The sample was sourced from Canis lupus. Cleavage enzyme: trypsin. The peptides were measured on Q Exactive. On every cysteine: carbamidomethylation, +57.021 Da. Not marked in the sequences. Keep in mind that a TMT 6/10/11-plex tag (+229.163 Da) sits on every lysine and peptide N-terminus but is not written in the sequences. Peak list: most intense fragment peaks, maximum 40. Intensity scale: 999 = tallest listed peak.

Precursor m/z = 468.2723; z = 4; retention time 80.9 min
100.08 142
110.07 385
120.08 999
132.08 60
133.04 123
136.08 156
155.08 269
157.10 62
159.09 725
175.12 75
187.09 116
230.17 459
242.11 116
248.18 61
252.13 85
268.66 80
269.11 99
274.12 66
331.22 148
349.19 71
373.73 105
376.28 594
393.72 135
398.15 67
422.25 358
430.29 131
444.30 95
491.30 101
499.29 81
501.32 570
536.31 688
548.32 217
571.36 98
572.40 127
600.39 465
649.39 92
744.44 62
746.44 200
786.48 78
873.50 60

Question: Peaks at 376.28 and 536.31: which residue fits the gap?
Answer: The interval measures 160.03 and matches cysteine (C) with carbamidomethylation, residue mass 160.03.

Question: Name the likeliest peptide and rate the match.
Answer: TIGVWSPGPPICK
Chance of being right: 99%

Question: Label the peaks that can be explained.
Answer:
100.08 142 ?
110.07 385 ?
120.08 999 ?
132.08 60 ?
133.04 123 imm. C(cam)
136.08 156 ?
155.08 269 internal PG
157.10 62 internal GV
159.09 725 imm. W
175.12 75 ?
187.09 116 ?
230.17 459 tag ion
242.11 116 internal SPG
248.18 61 ?
252.13 85 internal PGP
268.66 80 y2^2+
269.11 99 ?
274.12 66 internal WS
331.22 148 b1
349.19 71 internal PGPP
373.73 105 y4^2+
376.28 594 y1
393.72 135 ?
398.15 67 ?
422.25 358 y5^2+
430.29 131 ?
444.30 95 b2
491.30 101 ?
499.29 81 y7^2+
501.32 570 b3
536.31 688 y2
548.32 217 ?
571.36 98 ?
572.40 127 ?
600.39 465 b4
649.39 92 y3
744.44 62 ?
746.44 200 y4
786.48 78 b5
873.50 60 b6

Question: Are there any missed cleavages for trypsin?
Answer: None.